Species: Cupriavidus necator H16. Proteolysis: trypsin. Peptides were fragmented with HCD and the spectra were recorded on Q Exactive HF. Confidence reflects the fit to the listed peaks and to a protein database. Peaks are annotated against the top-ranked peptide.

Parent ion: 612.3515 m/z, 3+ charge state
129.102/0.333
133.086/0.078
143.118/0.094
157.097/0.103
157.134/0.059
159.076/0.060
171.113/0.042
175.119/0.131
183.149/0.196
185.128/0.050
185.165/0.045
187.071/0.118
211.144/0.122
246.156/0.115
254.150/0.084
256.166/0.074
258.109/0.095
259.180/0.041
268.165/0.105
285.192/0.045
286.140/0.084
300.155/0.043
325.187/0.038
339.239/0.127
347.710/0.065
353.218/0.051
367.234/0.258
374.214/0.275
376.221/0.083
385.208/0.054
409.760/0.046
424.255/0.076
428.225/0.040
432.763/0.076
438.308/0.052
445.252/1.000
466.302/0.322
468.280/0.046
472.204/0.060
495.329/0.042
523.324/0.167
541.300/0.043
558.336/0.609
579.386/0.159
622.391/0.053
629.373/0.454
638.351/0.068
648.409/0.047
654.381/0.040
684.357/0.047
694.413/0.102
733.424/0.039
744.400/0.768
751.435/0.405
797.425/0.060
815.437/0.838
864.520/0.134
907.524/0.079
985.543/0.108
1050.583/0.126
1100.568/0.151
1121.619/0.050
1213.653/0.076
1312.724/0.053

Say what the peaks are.
175.119: y1 +R, 246.156: y2 +A, 374.214: y3 +Q, 445.252: y4 +A, 558.336: y5 +L, 629.373: y6 +A, 744.400: y7 +D, 815.437: y8 +A, 985.543: y10 +GI, 1100.568: y11 +D, 1213.653: y12 +I, 1312.724: y13 +V, 157.097: b2 +GV, 254.150: b3 +P, 367.234: b4 +I, 424.255: b5 +G, 523.324: b6 +V, 622.391: b7 +V, 907.524: b10 +IDG, 428.225: y4-17, 797.425: y8-18, 129.102: a2, 339.239: a4, 495.329: a6, 143.118: IG-28 internal, 157.134: IA-28 internal, 159.076: AD-28 internal, 171.113: IG internal, 183.149: PI-28 internal, 185.128: IA internal, 187.071: AD internal, 211.144: PI internal, 256.166: GVV internal, 258.109: ADA internal, 268.165: PIG internal, 286.140: IDG internal, 300.155: IAD internal, 385.208: VIDG internal, 466.302: PIGVV internal, 579.386: PIGVVI internal

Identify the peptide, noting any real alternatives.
{"GVPIGVVIDGIADALAQAR": "secure, 99%"}

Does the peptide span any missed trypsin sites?
It has none.

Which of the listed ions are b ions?
b2, b3, b4, b5, b6, b7 and b10.

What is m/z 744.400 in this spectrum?
Assignment for m/z 744.400: y7, i.e. the last 7 residues (DALAQAR), charge 1+.

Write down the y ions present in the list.
y1, y2, y3, y4, y5, y6, y7, y8, y10, y11, y12 and y13.